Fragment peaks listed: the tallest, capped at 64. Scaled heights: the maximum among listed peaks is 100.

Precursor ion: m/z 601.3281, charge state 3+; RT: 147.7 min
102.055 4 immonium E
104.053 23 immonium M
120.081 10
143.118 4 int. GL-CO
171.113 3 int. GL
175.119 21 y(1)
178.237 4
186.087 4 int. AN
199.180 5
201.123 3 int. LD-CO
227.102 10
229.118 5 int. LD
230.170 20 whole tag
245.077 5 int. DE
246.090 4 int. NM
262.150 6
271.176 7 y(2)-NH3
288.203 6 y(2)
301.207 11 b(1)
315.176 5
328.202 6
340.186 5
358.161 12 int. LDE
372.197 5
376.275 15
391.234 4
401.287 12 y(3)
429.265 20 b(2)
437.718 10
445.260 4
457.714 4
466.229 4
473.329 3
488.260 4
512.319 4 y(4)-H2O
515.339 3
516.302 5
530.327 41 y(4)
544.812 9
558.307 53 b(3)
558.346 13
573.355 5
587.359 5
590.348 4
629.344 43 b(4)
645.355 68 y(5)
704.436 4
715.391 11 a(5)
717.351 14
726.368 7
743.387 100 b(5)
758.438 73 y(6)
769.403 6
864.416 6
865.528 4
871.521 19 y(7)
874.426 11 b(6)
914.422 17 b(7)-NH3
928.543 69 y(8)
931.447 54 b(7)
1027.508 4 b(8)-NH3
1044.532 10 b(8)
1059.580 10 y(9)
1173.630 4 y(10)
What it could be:
1. (tmt)-AQEANMGLLDEILR [0.99]
Theoretical neutral mass: 1800.9607 Da
Mass error: +1.0 ppm
Matched intensity: 80%
Bond coverage: 13 of 13
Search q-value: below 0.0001
Source protein: Saccharopine dehydrogenase (NAD(+), L-glutamate-forming) (AASS, A0ABI7W0N0)
Position in protein: 188-201
Organism: Felis catus
Precursor neutral mass: 1800.962 Da
Order not shown by the fragments: none

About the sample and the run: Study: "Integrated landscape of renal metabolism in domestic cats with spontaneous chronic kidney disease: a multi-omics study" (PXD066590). The biological material was derived from Felis catus. Sample conditions: material: kidney cortex. Enzymatic digestion was performed using trypsin. The measurements were made on Orbitrap Fusion Lumos.